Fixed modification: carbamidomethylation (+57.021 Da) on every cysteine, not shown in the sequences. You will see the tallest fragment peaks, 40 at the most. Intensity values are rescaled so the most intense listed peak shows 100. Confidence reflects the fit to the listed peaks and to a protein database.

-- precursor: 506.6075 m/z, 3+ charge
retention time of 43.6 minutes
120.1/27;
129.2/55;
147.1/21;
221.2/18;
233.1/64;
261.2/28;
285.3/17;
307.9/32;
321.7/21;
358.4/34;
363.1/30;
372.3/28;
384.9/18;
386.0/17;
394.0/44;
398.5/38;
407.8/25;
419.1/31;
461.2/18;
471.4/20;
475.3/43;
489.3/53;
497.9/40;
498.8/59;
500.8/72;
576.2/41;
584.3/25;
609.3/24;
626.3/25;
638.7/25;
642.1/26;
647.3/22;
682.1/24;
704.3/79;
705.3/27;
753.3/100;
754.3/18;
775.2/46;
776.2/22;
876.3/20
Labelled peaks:
y1 +K: 147.1
y4 +GEQ: 461.2
y5 +N(+0.98): 576.2
y6 +A: 647.3
y7 +G: 704.3
y8 +A: 775.2
y9 +T: 876.3
b5^2: 321.7
b7^2 +TA: 407.8
b2 or b8-H2O^3: 285.3
b6^2 or b11^3: 372.3
p-H2O^3: 500.8
F immonium: 120.1
y7+i: 705.3
y8+i: 776.2
Proposed peptide: RKLPFTAGAN(+0.98)GEQK
Probability: 95%
Lower-ranked matches: none close
Elemental formula: C66H108N20O21; Matched intensity: 35%; Bonds covered: 7 of 13; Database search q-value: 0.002; Stretches of unproven order: R1-F5, G11-Q13

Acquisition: Peptides were generated by digestion with trypsin. Frag. method: HCD. Fragment masses are of low resolution, good to about 0.5 m/z.